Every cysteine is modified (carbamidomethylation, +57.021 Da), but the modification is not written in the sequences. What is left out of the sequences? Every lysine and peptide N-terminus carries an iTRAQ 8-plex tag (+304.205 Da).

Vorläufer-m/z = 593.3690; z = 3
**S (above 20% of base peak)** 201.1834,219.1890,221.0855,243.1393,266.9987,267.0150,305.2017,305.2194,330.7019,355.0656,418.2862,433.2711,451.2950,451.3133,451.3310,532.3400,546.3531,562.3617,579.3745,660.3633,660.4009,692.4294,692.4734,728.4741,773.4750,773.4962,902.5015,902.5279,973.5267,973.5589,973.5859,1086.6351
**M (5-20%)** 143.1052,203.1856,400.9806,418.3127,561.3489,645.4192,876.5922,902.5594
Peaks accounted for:
m/z 451.31: y1
m/z 579.37: y2
m/z 692.47: y3
m/z 876.59: y5
m/z 546.35: b2
m/z 660.40: b3
m/z 773.48: b4
m/z 902.53: b5
m/z 973.56: b6
m/z 1086.64: b7
Proposed sequence: IQNLEALLQK 0.98
PTMs: only the fixed ones
Molecular formula: C66[13C]14H140N20[15N]2O22
Theoretical neutral mass: 1777.0923 Da
Matched intensity: 36%
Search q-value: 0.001
Protein: Early endosome antigen 1 (EEA1, A0ABI7XHW7)
Position in protein: 524-533
Neutral mass: 1777.085 Da
Residues whose order the peaks leave open: I1-Q2

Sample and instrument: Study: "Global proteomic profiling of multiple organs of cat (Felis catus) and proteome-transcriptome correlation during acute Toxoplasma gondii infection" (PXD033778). Sample origin: Felis catus. The sample: time: 7 days post-infection. Protease used: trypsin. Acquisition instrument: TripleTOF 5600.